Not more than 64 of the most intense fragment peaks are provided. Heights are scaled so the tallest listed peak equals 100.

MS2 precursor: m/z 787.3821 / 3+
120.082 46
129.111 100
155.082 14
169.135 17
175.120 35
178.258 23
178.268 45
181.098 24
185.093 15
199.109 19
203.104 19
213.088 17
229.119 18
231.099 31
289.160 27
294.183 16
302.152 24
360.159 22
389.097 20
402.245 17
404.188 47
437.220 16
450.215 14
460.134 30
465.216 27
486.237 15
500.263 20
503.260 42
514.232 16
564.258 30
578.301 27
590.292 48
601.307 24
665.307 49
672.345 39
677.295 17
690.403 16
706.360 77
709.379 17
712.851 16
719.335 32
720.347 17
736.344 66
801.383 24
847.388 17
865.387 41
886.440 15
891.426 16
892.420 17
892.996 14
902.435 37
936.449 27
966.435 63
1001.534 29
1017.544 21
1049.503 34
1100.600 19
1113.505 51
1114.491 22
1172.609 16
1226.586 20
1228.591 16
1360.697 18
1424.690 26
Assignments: 175.120 [y1], 450.215 [y3], 564.258 [y4], 665.307 [y5], 736.344 [y6], 865.387 [y7], 966.435 [y8], 1113.505 [y9], 1226.586 [y10], 1424.690 [y12], 712.851 [y12++], 231.099 [b2], 936.449 [b8], 500.263 [y4-CH4SO], 601.307 [y5-CH4SO], 672.345 [y6-CH4SO], 360.159 [y6-NH3++], 801.383 [y7-CH4SO], 902.435 [y8-CH4SO], 1049.503 [y9-CH4SO], 1360.697 [y12-CH4SO], 213.088 [b2-H2O], 514.232 [b5-H2O], 677.295 [b6-H2O], 203.104 [a2], 302.152 [int PGF], 465.216 [int PGFY], 578.301 [int PGFYL], 706.360 [int PGFYLQ], 120.082 [imm(F)]
What it could be:
1. ETPGFYLQPTLFTEATNQM[Oxidation]R - 0.99
Modifications: oxidation on M19
Molecular formula: C105H158N26O34S
Calculated monoisotopic mass: 2359.1154 Da
Error: +3.8 ppm
Cleavages seen: 11 of 19
Taxon: Rhizobium etli

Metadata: The sample was obtained from Rhizobium etli CFN 42. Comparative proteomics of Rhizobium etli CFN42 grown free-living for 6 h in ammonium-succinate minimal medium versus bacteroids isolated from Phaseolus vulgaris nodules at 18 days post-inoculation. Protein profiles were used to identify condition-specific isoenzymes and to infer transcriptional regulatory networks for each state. The sample: strain: CFN42; material: bacteroids from root nodules; setting: symbiosis with Phaseolus vulgaris; time: 18 days post-inoculation. Digest: trypsin. How were the spectra acquired? On LTQ, using HCD.